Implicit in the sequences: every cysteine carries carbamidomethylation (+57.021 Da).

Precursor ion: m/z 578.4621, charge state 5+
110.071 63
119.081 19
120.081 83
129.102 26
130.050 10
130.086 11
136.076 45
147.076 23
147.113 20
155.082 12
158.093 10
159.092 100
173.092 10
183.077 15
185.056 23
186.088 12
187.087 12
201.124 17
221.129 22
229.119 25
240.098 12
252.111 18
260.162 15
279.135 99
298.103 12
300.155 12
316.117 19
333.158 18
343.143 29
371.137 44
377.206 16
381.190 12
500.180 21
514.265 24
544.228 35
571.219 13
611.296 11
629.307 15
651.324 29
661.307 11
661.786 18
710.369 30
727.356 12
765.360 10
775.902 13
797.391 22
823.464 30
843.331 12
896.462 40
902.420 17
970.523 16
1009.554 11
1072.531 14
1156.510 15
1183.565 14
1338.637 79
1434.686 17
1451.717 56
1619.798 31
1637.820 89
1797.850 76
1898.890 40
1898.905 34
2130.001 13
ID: SN(-17.03)WEAGNTFTCSVLHEGLHNHHTEK
Estimated probability: 0.70
Assignments:
* 147.113 = y1
* 377.206 = y3
* 514.265 = y4
* 651.324 = y5
* 765.360 = y6
* 902.420 = y7
* 1072.531 = y9
* 1338.637 = y11
* 1451.717 = y12
* 775.902 = y13^2+
* 1637.820 = y14
* 1797.850 = y15
* 1898.890 = y16
* 185.056 = b2
* 371.137 = b3
* 500.180 = b4
* 571.219 = b5
* 843.331 = b8
* 129.102 = y1-H2O
* 130.086 = y1-NH3
* 1183.565 = y10-H2O
* 661.307 = y11-NH3^2+
* 1434.686 = y12-NH3
* 1619.798 = y14-H2O
* 2130.001 = y18-NH3
* 343.143 = a3
* 252.111 = internal-HN
* 300.155 = internal-EGL
* 110.071 = Imm-H
* 120.081 = Imm-F
* 159.092 = Imm-W

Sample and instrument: The sample was taken from Homo sapiens. Recorded for this sample: strain: HEK293T; material: cells; treatment: insulin; dose: 100 nM; time: 30 min; extract: anti-FLAG immunoprecipitation. Digestion: trypsin. The instrument used was Orbitrap Fusion Lumos. These are deconvoluted peaks, so an ion of higher charge, the precursor included, can appear at its 1+ m/z.